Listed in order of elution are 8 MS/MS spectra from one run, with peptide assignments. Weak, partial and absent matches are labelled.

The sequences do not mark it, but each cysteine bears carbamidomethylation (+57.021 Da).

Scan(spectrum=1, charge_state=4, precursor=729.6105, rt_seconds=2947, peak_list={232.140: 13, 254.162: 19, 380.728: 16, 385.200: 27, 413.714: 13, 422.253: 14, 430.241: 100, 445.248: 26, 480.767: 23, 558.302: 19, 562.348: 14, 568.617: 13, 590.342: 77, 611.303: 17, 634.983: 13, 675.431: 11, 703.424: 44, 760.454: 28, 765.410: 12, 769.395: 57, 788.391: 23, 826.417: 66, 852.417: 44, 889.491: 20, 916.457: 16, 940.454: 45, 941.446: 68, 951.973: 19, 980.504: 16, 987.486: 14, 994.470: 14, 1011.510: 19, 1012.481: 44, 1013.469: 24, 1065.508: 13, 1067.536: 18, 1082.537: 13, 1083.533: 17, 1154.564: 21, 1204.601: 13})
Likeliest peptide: unassigned

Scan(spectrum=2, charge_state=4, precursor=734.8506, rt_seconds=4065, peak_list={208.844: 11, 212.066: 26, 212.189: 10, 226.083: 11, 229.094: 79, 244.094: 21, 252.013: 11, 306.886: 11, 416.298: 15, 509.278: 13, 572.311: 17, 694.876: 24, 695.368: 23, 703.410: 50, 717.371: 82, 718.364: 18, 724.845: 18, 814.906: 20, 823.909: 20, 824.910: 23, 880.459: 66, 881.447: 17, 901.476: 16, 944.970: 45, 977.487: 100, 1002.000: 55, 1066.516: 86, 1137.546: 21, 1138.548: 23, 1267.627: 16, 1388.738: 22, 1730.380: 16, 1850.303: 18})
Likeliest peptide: NNSSSSNIENELEEPKETTEGTELRK with an M+1 precursor 85% or NNSSSSN[Deamidated]IENELEEPKETTEGTELRK 5%
Either deamidation, or the instrument picked a heavier isotope.
Identified fragments for the first candidate: y3+ (416.30), y6+ (703.41), y12+ (1388.74), y12++ (694.88), y14++ (823.91), y15++ (880.46), y16++ (944.97), y17++ (1002.00), y18++ (1066.52), b2+ (229.09), y14-H2O++ (814.91), b2-NH3+ (212.07), int(EN-H2O) (226.08), int(EN) (244.09)

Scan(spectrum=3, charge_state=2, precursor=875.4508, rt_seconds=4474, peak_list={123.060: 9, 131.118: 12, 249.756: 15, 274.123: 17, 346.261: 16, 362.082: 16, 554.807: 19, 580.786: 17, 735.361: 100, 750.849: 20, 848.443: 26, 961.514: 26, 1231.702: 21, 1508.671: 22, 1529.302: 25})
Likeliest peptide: ICEGQSLLITGNTGTGK with an M+1 precursor 90%
Identified fragments: y8+ (735.36), y9+ (848.44), y10+ (961.51), b2+ (274.12)

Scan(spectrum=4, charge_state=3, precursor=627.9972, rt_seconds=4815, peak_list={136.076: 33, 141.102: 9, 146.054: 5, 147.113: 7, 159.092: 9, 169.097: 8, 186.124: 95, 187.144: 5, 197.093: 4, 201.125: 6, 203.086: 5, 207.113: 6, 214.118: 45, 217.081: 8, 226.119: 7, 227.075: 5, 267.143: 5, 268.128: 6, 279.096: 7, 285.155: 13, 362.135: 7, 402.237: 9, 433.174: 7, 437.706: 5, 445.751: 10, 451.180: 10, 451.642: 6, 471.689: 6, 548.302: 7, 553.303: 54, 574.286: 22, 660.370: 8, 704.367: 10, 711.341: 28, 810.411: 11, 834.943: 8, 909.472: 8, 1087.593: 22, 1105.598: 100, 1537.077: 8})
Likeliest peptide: NVAYDTLPVVVHGN[Deamidated]GPTK 95%
Identified fragments: y1+ (147.11), y4+ (402.24), y6+ (574.29), y7+ (711.34), y8+ (810.41), y9+ (909.47), y11+ (1105.60), y11++ (553.30), y13++ (660.37), y16++ (834.94), b2+ (214.12), b3+ (285.16), y11-H2O+ (1087.59), b2-NH3+ (197.09), b3-H2O+ (267.14), b3-NH3+ (268.13), a2+ (186.12), int(DT) (217.08), int(YD) (279.10), int(AYDT) (451.18), immonium Y (136.08)

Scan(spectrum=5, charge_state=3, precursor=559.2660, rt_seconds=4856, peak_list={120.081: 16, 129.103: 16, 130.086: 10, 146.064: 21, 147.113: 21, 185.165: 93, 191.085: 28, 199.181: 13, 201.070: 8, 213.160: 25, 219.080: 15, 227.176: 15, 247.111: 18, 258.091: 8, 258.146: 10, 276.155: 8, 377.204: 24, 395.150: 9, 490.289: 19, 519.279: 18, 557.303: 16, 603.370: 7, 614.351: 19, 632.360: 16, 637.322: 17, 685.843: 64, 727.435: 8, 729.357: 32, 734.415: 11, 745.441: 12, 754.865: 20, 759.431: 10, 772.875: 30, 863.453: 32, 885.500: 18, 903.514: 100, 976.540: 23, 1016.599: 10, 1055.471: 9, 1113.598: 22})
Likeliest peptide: MSSPCHIEMILTEK 99%
Identified fragments: y1+ (147.11), y2+ (276.16), y3+ (377.20), y4+ (490.29), y5+ (603.37), y6+ (734.42), y7+ (863.45), y8+ (976.54), y9+ (1113.60), y9++ (557.30), y10++ (637.32), y11++ (685.84), y12++ (729.36), y13++ (772.88), b2+ (219.08), y1-H2O+ (129.10), y1-NH3+ (130.09), y2-H2O+ (258.15), b2-H2O+ (201.07), a2+ (191.09), int(IL-CO) (199.18), int(IL) (227.18), int(PC) (258.09), int(PCH) (395.15)

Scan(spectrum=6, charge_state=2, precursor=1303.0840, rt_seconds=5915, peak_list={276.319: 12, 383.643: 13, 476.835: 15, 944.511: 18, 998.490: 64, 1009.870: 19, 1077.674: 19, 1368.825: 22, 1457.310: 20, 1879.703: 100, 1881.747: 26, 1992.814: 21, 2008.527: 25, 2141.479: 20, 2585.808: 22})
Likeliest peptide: ILGSLGALPTEEEEEEEEEEEDK with an M+1 precursor 60%
Identified fragments: y15+ (1879.70), y16+ (1992.81)

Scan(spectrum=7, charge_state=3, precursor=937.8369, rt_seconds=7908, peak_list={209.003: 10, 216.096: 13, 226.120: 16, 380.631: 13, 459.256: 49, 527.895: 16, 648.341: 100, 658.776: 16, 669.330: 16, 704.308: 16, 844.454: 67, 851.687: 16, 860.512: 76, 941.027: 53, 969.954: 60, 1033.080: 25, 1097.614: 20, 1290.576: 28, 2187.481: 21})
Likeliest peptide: MSASQLEALCPQVINAALALAAKPQSK with an M+1 precursor 40% or MSASQLEALCPQVIN[Deamidated]AALALAAKPQSK 15%
Identified fragments for the first candidate: y4+ (459.26), y17++ (860.51)

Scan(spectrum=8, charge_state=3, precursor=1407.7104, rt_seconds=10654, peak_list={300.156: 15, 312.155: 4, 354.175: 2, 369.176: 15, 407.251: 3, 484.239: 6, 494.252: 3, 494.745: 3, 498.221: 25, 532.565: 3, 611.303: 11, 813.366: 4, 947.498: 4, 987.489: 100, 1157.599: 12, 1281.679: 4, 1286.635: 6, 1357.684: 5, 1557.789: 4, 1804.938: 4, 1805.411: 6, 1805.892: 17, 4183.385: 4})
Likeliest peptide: SLSFLFEYIGEMGKDYIYAVTPLLEDALMDRDLVHR with an M+1 precursor 60%
Identified fragments: y16++ (947.50), b8+ (987.49), b10+ (1157.60), b11+ (1286.64), int(IGE) (300.16)

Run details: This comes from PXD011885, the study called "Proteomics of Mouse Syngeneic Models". This one is from Mus musculus. Lysis in 100 mM sodium carbonate; 20,000 g pellet as membrane fraction solubilised in RIPA; FASP digestion with trypsin/LysC; nano-LC C18 EASY-Spray column on Q Exactive, label-free (LFQ). Conditions of this sample: strain: CT26; tumor type: colorectal cancer; extract: membrane-enriched fraction. Protein cleavage by trypsin. Note that the data were acquired on Q Exactive with HCD fragmentation.